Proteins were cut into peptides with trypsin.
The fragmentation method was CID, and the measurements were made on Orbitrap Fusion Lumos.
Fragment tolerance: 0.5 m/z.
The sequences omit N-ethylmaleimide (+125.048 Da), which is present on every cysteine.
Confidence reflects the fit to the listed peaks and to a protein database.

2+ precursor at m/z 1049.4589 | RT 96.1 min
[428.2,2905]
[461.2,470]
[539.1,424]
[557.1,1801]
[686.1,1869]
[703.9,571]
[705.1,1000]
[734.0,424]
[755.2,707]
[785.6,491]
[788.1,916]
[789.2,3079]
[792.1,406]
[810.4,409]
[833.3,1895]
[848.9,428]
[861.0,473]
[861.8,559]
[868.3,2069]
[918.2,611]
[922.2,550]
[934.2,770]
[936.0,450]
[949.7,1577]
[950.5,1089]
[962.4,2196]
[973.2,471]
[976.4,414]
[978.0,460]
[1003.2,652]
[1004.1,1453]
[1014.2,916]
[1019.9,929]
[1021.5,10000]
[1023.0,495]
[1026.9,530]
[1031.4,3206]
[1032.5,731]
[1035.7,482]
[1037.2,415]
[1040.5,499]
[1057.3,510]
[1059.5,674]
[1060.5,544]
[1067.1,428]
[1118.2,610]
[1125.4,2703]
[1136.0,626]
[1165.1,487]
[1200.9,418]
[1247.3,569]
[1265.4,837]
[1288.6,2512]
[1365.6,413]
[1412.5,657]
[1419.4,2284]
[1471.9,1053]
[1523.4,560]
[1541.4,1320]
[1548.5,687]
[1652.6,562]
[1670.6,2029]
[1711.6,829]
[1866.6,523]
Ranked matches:
* AESVYEMYYEFEEPVGR [near certain]
Modifications: none | Theoretical neutral mass: 2096.9037 Da | Mass error: -0.2 ppm | Matched intensity: 44% | Measured neutral mass: 2096.903 Da | Residues whose order the peaks leave open: S3-V4, P14-V15, G16-R17
Matched peaks:
y4 428.2
y5-H2O 539.1
y5 557.1
y6 686.1
b7-H2O 792.1
b7 810.4
y7 833.3
y15²⁺ 949.7
y8 962.4
b8 973.2
y16²⁺ 1014.2
precursor-H2O²⁺ 1040.5
y9 1125.4
b10-H2O 1247.3
b10 1265.4
y10 1288.6
b11 1412.5
y11 1419.4
b12-H2O 1523.4
b12 1541.4
y12 1548.5
b13-H2O 1652.6
b13 1670.6
y13 1711.6
b15 1866.6